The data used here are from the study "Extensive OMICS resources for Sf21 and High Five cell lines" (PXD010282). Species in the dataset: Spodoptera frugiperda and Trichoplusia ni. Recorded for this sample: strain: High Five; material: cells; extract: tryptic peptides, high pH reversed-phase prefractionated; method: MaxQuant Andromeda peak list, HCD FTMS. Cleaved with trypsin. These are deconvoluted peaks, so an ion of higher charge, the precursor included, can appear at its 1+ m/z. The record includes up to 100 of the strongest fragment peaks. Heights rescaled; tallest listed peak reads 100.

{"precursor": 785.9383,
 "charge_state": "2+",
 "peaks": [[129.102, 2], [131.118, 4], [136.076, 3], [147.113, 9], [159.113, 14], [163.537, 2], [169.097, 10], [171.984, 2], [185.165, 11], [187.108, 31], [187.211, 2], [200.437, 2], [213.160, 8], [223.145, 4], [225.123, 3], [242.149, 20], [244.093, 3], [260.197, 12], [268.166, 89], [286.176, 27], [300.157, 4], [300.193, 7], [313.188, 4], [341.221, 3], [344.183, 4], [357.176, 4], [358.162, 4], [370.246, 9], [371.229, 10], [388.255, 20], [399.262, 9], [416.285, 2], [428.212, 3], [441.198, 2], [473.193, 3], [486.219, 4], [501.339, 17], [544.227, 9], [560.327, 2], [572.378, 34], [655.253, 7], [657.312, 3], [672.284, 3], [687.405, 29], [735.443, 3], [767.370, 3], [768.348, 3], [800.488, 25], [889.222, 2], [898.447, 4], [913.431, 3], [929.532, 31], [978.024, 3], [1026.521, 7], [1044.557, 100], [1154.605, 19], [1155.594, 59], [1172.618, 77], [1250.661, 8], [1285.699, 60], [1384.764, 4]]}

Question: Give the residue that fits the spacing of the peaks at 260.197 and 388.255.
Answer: The gap comes to 128.058. The residue that fits is glutamine (Q), residue mass 128.059.

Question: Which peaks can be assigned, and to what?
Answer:
* 147.11 = y1 +K
* 260.20 = y2 +L
* 388.26 = y3 +Q
* 501.34 = y4 +L
* 572.38 = y5 +A
* 687.41 = y6 +D
* 800.49 = y7 +L
* 929.53 = y8 +E
* 1044.56 = y9 +D
* 1172.62 = y10 +Q
* 1285.70 = y11 +L
* 1384.76 = y12 +V
* 187.11 = b2 +VS
* 286.18 = b3 +V
* 399.26 = b4 +L
* 129.10 = y1-H2O
* 370.25 = y3-H2O
* 371.23 = y3-NH3
* 1154.61 = y10-H2O
* 1155.59 = y10-NH3
* 169.10 = b2-H2O
* 268.17 = b3-H2O
* 159.11 = a2
* 185.17 = internal VL-CO
* 213.16 = internal VL
* 242.15 = internal LQ
* 244.09 = internal QD
* 300.16 = internal LDA
* 300.19 = internal SVL
* 313.19 = internal ALQ
* 341.22 = internal VLQ
* 357.18 = internal LQD
* 358.16 = internal DEL
* 428.21 = internal DALQ
* 486.22 = internal LQDE

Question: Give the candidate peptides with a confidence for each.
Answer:
1. VSVLQDELDALQLK (0.99)

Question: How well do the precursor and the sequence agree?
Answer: Against the calculated m/z of 785.9380, the error is +0.4 ppm.

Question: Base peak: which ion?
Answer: It is y9 at m/z 1044.557: the last 9 residues (DELDALQLK), charge 1+.